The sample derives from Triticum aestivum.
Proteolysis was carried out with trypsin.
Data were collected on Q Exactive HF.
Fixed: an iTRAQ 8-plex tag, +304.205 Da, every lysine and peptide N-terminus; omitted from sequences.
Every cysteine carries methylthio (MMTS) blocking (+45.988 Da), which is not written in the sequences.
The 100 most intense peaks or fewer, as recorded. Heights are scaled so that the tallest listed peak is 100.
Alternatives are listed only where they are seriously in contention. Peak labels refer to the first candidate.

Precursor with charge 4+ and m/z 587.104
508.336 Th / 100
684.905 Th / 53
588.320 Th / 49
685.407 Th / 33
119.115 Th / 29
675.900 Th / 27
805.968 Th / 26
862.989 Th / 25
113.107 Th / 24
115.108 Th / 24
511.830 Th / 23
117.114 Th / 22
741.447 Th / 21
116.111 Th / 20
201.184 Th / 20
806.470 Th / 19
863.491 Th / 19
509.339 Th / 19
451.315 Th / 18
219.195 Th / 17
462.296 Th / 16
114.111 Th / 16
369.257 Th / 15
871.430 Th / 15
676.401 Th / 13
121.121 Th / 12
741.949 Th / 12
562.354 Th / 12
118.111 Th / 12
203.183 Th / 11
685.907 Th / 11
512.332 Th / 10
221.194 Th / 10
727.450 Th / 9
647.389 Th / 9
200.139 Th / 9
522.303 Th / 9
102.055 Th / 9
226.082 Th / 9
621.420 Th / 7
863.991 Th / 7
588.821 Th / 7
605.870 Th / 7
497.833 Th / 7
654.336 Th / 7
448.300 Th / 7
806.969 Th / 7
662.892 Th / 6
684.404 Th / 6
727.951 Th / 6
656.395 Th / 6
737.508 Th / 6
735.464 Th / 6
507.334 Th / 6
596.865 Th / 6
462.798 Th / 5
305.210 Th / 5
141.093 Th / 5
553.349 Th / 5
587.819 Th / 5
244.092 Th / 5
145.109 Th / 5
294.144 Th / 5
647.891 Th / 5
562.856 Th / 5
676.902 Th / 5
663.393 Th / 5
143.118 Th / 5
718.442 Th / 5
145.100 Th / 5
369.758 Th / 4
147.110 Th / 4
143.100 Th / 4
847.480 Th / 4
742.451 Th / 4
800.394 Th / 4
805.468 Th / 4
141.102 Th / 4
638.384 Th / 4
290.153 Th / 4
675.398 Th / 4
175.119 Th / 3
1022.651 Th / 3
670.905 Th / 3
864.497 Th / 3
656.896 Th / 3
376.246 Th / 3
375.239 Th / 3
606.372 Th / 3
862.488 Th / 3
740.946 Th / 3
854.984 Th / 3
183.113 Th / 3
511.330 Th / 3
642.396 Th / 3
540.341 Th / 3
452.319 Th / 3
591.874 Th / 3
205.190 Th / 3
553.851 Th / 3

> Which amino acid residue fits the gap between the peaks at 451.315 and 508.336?
Gap: 57.021 | Match: glycine (G) | Residue mass: 57.021

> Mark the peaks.
y1 +K at 451.315; y2 +G at 508.336; y3 +I at 621.420; y4 +N at 735.464; b1 +K at 737.508; b1(2+) at 369.257; b2(2+) +W at 462.296; b3 +V at 1022.651; b3(2+) at 511.830; b4(2+) +T at 562.354; b5(2+) +S at 605.870; b6(2+) +T at 656.395; b7(2+) +G at 684.905; b8(2+) +I at 741.447; b9(2+) +E at 805.968; b10(2+) +N at 862.989; y4-17 at 718.442; y5-17 at 847.480; b4-18(2+) at 553.349; b5-18(2+) at 596.865; b6-18(2+) at 647.389; b7-18(2+) at 675.900; EN-18 internal at 226.082; EN internal at 244.092; Imm-E at 102.055; cleaved tag at 305.210; tag reporter at 113.107; tag reporter at 114.111; tag reporter at 115.108; tag reporter at 116.111; tag reporter at 117.114; tag reporter at 118.111; tag reporter at 119.115; tag reporter at 121.121; b1(2+) 13C at 369.758; y1 13C at 452.319; b2(2+) 13C at 462.798; y2 13C at 509.339; b3(2+) 13C at 512.332; b4-18(2+) 13C at 553.851; b4(2+) 13C at 562.856; b5(2+) 13C at 606.372; b6-18(2+) 13C at 647.891; b6(2+) 13C at 656.896; b7-18(2+) 13C at 676.401; b7-18(2+) 13C2 at 676.902; b7(2+) 13C at 685.407; b7(2+) 13C2 at 685.907; b8(2+) 13C at 741.949; b8(2+) 13C2 at 742.451; b9(2+) 13C at 806.470; b9(2+) 13C2 at 806.969; b10(2+) 13C at 863.491; b10(2+) 13C2 at 863.991; b10(2+) 13C3 at 864.497

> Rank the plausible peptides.
KWVTSTGIENIGK (confidence 99%)